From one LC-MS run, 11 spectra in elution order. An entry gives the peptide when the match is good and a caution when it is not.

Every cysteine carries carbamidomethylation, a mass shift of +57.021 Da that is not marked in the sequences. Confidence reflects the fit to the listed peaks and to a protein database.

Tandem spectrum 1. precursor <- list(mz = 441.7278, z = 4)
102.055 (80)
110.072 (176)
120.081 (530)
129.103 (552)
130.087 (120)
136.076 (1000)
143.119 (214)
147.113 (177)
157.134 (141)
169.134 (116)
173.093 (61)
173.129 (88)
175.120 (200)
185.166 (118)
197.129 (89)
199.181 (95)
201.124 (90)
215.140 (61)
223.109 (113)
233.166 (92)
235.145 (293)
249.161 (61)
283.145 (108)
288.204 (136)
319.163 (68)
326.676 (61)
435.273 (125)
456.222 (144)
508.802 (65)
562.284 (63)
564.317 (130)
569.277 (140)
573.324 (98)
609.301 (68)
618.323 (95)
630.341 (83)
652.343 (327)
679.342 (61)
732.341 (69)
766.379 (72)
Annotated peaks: 136.076 = imm(Y); 129.103 = y1-H2O; 652.343 = y6; 235.145 = a2; 147.113 = y1; 110.072 = imm(H); 456.222 = y4; 569.277 = int(PTCIP); 130.087 = y1-NH3; 319.163 = y3; 562.284 = y10++; 326.676 = y6++
Top hit: YVQIHPTCIPVHGDK
Est. probability: 90%
Competing matches: none
Mass error: -0.2 ppm; Backbone bonds with an ion: 5 of 14; Measured neutral mass: 1762.882 Da

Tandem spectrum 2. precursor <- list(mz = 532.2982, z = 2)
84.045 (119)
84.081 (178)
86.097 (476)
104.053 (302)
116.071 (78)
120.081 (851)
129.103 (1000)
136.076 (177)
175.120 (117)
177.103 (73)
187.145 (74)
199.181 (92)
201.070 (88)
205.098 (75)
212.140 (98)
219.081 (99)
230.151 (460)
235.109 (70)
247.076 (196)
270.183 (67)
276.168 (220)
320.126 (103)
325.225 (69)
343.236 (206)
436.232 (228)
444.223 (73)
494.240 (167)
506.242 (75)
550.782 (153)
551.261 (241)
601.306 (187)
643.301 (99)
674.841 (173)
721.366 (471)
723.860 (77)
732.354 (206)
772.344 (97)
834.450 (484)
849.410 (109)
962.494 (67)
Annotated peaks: 120.081 = imm(F); 834.450 = y8; 86.097 = imm(L/I); 721.366 = y7; 230.151 = b2; 551.261 = y5; 436.232 = y4; 343.236 = b3; 84.081 = imm(K-NH3); 175.120 = y1; 320.126 = int(N[+0.9840]GF); 212.140 = b2-H2O; 205.098 = int(GF); 177.103 = int(GF-CO); 325.225 = b3-H2O
Top hit: TKIGIN[+0.9840]GFGR
Est. probability: 99%
Competing matches: none
Mass error: -0.3 ppm; Backbone bonds with an ion: 5 of 9; Measured neutral mass: 1062.582 Da

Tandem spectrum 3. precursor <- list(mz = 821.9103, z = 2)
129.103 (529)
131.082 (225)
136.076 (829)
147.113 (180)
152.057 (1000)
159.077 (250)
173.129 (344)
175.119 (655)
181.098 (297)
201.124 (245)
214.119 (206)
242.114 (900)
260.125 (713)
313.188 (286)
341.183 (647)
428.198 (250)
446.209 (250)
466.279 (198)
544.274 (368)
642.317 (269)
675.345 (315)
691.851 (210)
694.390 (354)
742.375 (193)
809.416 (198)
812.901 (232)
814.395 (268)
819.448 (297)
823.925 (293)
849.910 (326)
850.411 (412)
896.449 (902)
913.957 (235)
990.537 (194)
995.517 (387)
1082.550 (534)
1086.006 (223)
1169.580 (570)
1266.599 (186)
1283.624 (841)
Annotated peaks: 896.449 = y7; 242.114 = b3-H2O; 1283.624 = y11; 136.076 = imm(Y); 260.125 = b3; 175.119 = y1; 341.183 = b4-H2O; 1169.580 = y10; 1082.550 = y9; 995.517 = y8; 694.390 = y5; 173.129 = int(TV-CO); 642.317 = y11++; 159.077 = b2; 201.124 = int(TV); 812.901 = precursor-NH3++; 131.082 = a2; 691.851 = y12++; 214.119 = int(VN); 809.416 = y6; 466.279 = y3; 742.375 = y13++; 1266.599 = y11-NH3
Top hit: SATVNSSVSDVEKYR as its M+1 isotope
Est. probability: 99%
Competing matches: none
Backbone bonds with an ion: 11 of 14; Measured neutral mass: 1641.806 Da (M+1 peak)

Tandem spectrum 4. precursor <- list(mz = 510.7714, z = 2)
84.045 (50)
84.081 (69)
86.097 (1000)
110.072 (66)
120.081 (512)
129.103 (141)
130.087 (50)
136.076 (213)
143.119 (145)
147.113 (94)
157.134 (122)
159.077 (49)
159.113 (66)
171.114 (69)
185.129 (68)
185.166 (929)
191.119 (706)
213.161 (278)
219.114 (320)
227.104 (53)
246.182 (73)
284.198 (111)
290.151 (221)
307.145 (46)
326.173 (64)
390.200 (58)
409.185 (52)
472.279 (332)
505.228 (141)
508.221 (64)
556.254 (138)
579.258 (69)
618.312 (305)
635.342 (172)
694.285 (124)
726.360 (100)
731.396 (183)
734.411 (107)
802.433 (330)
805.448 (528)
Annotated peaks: none
Top hit: no confident match
Measured neutral mass: 1019.528 Da

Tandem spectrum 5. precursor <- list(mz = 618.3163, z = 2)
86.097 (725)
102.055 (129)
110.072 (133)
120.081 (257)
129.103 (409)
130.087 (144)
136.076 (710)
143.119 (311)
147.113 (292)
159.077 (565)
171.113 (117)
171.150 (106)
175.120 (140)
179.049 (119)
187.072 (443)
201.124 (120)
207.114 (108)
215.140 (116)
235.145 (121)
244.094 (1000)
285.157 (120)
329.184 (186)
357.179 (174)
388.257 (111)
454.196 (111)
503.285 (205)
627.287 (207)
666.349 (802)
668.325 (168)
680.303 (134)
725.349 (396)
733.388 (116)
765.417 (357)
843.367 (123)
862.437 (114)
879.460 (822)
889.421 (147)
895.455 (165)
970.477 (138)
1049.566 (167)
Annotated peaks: none
Top hit: no peptide assigned
Measured neutral mass: 1234.618 Da

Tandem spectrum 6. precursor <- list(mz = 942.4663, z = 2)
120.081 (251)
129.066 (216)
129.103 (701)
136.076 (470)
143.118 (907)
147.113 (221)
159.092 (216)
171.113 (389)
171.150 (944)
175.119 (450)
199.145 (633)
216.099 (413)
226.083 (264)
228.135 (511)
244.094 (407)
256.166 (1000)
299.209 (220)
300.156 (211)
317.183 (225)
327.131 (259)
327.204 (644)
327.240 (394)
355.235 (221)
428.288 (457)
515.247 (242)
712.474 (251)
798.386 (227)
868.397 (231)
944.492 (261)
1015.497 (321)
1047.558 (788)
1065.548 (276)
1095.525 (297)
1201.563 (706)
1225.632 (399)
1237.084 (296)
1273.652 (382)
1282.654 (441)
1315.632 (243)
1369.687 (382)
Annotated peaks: 143.118 = a2; 228.135 = int(AVG); 1282.654 = y14; 1225.632 = y13; 171.113 = b2; 1369.687 = y15; 1015.497 = y11; 120.081 = imm(F); 515.247 = b5; 317.183 = y4; 300.156 = b3
Top hit: GIENTSGPLGQGHTFAVGAA
Est. probability: 90%
Competing matches: none
Mass error: +0.4 ppm; Backbone bonds with an ion: 7 of 19; Measured neutral mass: 1882.918 Da

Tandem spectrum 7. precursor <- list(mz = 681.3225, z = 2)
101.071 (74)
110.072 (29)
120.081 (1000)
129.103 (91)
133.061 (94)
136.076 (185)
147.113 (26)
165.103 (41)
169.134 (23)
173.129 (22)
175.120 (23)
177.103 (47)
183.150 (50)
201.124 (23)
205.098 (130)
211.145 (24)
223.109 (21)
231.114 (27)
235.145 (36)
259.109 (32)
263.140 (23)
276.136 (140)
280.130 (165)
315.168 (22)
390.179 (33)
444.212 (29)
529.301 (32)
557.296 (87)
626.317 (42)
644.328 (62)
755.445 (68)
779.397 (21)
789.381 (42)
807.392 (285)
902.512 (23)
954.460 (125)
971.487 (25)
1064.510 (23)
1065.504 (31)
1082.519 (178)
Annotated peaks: 120.081 = imm(F); 807.392 = b7; 136.076 = imm(Y); 1082.519 = b9; 280.130 = y3; 276.136 = int(FQ); 205.098 = int(FG); 954.460 = b8; 133.061 = y2; 557.296 = b5; 101.071 = imm(Q); 644.328 = b6; 177.103 = int(FG-CO); 789.381 = b7-H2O; 626.317 = b6-H2O; 390.179 = y4-H2O; 529.301 = a5; 1065.504 = b9-NH3; 444.212 = b4; 201.124 = int(IS); 1064.510 = b9-H2O; 173.129 = int(IS-CO); 315.168 = b3; 779.397 = a7
Top hit: KGEEISYFQFGG
Est. probability: 99%
Competing matches: none
Mass error: +0.4 ppm; Backbone bonds with an ion: 8 of 11; Measured neutral mass: 1360.630 Da

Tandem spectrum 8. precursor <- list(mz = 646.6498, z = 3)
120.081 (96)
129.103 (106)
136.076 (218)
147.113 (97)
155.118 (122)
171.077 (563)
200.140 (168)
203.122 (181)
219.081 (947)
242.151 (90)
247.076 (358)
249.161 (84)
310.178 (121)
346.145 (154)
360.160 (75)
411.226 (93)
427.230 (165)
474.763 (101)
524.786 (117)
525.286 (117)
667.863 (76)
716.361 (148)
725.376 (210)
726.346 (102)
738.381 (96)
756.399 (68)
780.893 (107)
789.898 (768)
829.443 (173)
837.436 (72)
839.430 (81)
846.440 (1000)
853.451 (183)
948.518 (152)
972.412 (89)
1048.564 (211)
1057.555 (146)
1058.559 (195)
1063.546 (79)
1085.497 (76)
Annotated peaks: none
Top hit: none found
Measured neutral mass: 1936.928 Da

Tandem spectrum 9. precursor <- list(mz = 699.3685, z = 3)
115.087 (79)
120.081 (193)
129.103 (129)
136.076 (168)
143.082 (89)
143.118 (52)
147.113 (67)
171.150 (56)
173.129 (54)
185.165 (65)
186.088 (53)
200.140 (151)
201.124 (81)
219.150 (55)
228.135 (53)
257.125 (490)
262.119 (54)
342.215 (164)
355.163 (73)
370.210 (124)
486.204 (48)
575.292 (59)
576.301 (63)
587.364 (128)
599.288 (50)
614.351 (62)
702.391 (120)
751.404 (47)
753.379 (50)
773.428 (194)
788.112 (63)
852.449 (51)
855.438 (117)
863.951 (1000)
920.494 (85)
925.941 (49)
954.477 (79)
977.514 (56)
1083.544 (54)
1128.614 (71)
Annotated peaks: 863.951 = y15++; 257.125 = b3; 773.428 = y7; 342.215 = a4; 200.140 = int(NL-CO); 129.103 = y1-H2O; 587.364 = y5; 370.210 = b4; 702.391 = y6; 855.438 = y15-NH3++; 143.082 = b2; 920.494 = y16++; 115.087 = a2; 355.163 = int(PEQ); 1128.614 = y10; 147.113 = y1; 977.514 = y17++; 186.088 = int(AN); 228.135 = int(NL); 599.288 = int(PEQMI); 486.204 = int(PEQM)
Top hit: AANLPEQMIQNIAN[+0.9840]GRLNK
Est. probability: 90%
Competing matches: none
Mass error: -0.4 ppm; Backbone bonds with an ion: 8 of 18; Measured neutral mass: 2095.084 Da

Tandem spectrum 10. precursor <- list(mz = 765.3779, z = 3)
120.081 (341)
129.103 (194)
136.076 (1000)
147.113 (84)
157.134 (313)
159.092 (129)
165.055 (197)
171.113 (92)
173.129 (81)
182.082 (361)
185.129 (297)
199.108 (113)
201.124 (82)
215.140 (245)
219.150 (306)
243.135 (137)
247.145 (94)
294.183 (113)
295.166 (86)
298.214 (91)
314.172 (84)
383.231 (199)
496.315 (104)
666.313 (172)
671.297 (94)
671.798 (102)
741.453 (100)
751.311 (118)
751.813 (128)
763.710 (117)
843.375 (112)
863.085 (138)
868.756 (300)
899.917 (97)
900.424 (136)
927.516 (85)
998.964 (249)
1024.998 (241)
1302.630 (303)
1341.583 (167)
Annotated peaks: 136.076 = imm(Y); 157.134 = a2; 185.129 = b2; 998.964 = y17++; 383.231 = int(PTLA); 666.313 = y17+++; 1341.583 = y11; 900.424 = y15++ 13C; 159.092 = imm(W); 751.813 = y12++ 13C; 751.311 = y12++; 843.375 = y14++; 496.315 = b5; 671.798 = y11++ 13C; 899.917 = y15++; 671.297 = y11++; 298.214 = b3
Top hit: ALIPTLAICPNCGAWHVYHT
Est. probability: 90%
Competing matches: none
Mass error: -0.8 ppm; Backbone bonds with an ion: 6 of 19; Measured neutral mass: 2293.112 Da

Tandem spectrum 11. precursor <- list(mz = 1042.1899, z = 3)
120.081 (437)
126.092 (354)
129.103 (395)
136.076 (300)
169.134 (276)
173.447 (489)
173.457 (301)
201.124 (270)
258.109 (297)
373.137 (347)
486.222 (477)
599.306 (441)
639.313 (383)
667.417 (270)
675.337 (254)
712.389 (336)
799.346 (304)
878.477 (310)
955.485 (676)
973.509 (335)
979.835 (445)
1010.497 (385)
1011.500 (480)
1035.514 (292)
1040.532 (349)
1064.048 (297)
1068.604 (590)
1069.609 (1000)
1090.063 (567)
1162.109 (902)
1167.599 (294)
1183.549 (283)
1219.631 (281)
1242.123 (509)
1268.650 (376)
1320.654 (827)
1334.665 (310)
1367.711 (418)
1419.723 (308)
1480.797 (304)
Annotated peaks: 1162.109 = y25++; 955.485 = y30+++; 1242.123 = y26++; 129.103 = y1-H2O; 639.313 = b7; 373.137 = int(EEGG); 973.509 = y10; 1334.665 = y28++; 799.346 = b8; 1064.048 = y23++; 258.109 = b3; 1035.514 = precursor-NH3+++; 675.337 = y6
Top hit: GEAPVGQCPVGGPSVAAAIGEIMGVAAEEGGRK as its M+3 isotope
Est. probability: 60%
Competing matches: none
Measured neutral mass: 3123.548 Da (M+3 peak)

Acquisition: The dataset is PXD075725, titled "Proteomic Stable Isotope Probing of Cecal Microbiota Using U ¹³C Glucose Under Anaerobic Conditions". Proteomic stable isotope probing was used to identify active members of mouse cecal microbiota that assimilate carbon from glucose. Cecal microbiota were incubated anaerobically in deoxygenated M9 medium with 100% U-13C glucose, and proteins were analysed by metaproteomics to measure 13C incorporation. Experimental condition: organism: mouse cecal microbiota; treatment: 100% U-13C glucose labelling; medium: deoxygenated M9 medium with 0.3 g/L sodium thioglycolate; setting: anaerobic incubation. Proteins were subjected to digestion with trypsin. Spectra from Orbitrap Fusion Lumos, fragmentation method HCD.